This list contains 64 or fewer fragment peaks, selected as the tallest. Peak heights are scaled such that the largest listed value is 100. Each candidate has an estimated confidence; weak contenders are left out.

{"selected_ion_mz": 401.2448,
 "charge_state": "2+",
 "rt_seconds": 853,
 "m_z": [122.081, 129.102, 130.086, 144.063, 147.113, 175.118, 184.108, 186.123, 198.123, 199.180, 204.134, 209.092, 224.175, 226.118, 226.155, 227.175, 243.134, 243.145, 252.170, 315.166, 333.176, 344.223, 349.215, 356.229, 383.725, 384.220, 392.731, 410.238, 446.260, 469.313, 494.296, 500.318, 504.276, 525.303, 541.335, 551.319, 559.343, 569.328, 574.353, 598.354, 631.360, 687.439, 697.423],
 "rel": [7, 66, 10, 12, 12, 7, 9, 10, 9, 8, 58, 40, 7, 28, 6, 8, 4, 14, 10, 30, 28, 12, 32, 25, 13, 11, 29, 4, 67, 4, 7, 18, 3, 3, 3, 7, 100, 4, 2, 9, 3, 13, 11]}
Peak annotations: 129.102 (y1-H2O), 130.086 (y1-NH3), 147.113 (y1), 186.123 (y2-H2O), 199.180 (int IL-CO), 204.134 (y2), 226.118 (b2-NH3), 226.155 (b4-H2O(2+)), 227.175 (int IL), 243.134 (int LE), 243.145 (b2), 315.166 (y3-H2O), 333.176 (y3), 344.223 (y6(2+)), 356.229 (b3), 392.731 (p-NH3(2+)), 446.260 (y4), 469.313 (b4), 541.335 (y5-H2O), 559.343 (y5), 598.354 (b5), 687.439 (y6)
Top candidate: NKILEGK
Certainty: 0.99
Modifications: none | Chemical formula: C35H64N10O11 | Error: -0.7 ppm | Bond coverage: 6 of 6 | Protein's organism: Spironucleus salmonicida | Observed mass: 800.475 Da | Stretches of unproven order: none

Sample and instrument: Sample origin: Spironucleus salmonicida. Cleaved with trypsin. Spectra from Orbitrap Fusion Lumos.